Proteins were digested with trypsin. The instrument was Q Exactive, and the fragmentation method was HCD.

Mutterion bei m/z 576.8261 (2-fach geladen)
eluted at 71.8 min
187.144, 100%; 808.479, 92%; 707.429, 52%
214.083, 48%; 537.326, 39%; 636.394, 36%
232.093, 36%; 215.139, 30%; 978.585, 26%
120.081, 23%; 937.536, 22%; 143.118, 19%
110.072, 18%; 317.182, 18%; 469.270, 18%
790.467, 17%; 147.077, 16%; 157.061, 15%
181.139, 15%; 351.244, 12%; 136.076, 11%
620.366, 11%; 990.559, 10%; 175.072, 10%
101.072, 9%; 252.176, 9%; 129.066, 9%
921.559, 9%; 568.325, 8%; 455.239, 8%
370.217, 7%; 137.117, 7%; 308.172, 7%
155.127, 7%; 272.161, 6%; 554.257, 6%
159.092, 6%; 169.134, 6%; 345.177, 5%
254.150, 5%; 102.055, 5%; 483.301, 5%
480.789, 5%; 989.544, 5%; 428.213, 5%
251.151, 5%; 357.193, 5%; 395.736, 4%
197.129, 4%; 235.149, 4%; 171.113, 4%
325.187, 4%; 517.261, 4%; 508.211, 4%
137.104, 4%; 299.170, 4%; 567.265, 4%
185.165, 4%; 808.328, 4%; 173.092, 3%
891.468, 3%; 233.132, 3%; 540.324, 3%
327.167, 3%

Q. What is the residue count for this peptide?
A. Length: 11 residues.

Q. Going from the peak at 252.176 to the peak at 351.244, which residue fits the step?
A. Here the gap is 99.068, a match for valine (V) with its residue mass of 99.068.

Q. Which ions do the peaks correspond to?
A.
ion	m/z
internal GL-CO	143.118
a2	147.077
b2-H2O	157.061
W immonium	159.092
internal GL	171.113
internal TA	173.092
b2	175.072
y1	181.139
internal LT-CO	187.144
internal LT-H2O	197.129
b3-H2O	214.083
internal LT	215.139
b3	232.093
y2-NH3	235.149
y2	252.176
internal GLT-H2O	254.150
internal GLT	272.161
a4	317.182
b4-H2O	327.167
b4	345.177
y3	351.244
internal AVW	357.193
y7-H2O(2+)	395.736
b5-H2O	428.213
y9-H2O(2+)	480.789
b6	517.261
y4	537.326
y5	636.394
y6	707.429
y7-H2O	790.467
y7	808.479
y8	921.559
y9	978.585

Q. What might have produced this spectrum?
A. SSGLTAVWVAR(+6.02)
How sure: firm, 99%

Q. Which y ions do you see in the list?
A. y1, y2, y3, y4, y5, y6, y7, y8 and y9.

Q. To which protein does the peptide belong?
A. Coatomer subunit alpha (COPA, P53621), residues 413 to 423.